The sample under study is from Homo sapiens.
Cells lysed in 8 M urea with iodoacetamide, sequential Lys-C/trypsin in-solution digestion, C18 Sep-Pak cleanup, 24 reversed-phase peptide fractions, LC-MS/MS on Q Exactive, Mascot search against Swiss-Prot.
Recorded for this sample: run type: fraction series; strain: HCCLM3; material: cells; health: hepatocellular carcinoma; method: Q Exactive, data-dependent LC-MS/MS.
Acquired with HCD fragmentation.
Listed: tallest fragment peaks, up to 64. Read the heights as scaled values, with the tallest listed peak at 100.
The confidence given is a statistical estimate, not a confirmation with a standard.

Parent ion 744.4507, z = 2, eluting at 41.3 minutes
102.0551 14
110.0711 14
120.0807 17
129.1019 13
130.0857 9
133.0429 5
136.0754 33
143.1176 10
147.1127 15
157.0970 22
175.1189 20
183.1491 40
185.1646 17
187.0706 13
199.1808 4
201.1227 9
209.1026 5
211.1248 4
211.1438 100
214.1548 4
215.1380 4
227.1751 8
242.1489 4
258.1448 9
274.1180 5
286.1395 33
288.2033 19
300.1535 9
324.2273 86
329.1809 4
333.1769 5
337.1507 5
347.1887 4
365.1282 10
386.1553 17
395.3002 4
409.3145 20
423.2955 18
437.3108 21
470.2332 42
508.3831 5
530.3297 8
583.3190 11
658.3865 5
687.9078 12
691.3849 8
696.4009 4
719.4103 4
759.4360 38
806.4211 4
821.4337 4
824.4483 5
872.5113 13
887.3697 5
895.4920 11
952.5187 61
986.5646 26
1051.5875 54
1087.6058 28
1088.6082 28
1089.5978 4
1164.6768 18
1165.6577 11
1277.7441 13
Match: LPLIVGAQLIHADK (very high)
Mods: none; Elemental formula: C69H118N18O18; Theoretical neutral mass: 1486.8871 Da; Precursor mass error: -0.2 ppm; Explained intensity: 56%; Backbone bonds with an ion: 11 of 13; Organism: Homo sapiens; Measured neutral mass: 1486.887 Da
Fragment assignments: 211.1438 b2, 324.2273 b3, 952.5187 y9, 1051.5875 y10, 470.2332 y4, 183.1491 a2, 437.3108 b4, 409.3145 a4, 423.2955 PLIV internal, 1164.6768 y11, 147.1127 y1, 110.0711 immonium H, 129.1019 y1-H2O, 1277.7441 y12, 187.0706 AD internal, 687.9078 y13 2+, 583.3190 y5, 895.4920 y8, 130.0857 y1-NH3, 227.1751 LI internal, 333.1769 y3, 209.1026 HA internal, 242.1489 QL internal, 199.1808 LI-CO internal, 696.4009 y6, 214.1548 QL-CO internal
Probably mixed in: VGELTNLTQIELR [z=2] - 157.0970 b2, 175.1189 y1, 286.1395 b3, 288.2033 y2, 530.3297 y4, 658.3865 y5, 759.4360 y6, 986.5646 y8, 1087.6058 y9